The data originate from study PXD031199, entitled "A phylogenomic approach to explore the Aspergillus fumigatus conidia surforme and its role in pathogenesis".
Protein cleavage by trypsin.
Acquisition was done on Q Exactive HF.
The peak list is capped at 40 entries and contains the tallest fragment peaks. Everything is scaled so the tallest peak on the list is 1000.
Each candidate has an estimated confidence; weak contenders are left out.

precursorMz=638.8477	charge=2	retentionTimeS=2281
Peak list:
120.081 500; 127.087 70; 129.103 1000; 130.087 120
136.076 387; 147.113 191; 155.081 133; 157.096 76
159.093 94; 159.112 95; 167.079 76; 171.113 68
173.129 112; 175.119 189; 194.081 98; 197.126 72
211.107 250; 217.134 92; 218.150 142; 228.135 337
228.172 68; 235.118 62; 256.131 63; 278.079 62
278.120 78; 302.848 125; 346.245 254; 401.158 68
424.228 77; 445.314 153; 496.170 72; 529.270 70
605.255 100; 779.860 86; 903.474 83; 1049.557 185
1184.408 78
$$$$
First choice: VQFGGDEVVKAK
Reliability: 90%
Calculated monoisotopic mass: 1275.6823 Da
Share of listed intensity explained: 54%
Backbone bonds with an ion: 5 of 11
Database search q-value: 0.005
Observed mass: 1275.681 Da
Residues whose order the peaks leave open: V1-Q2, F3-V8
Assigned peaks: 147.113 y1 | 218.150 y2 | 346.245 y3 | 445.314 y4 | 1049.557 y10 | 228.135 b2 | 129.103 y1-18 | 130.087 y1-17 | 211.107 b2-17 | 120.081 F immonium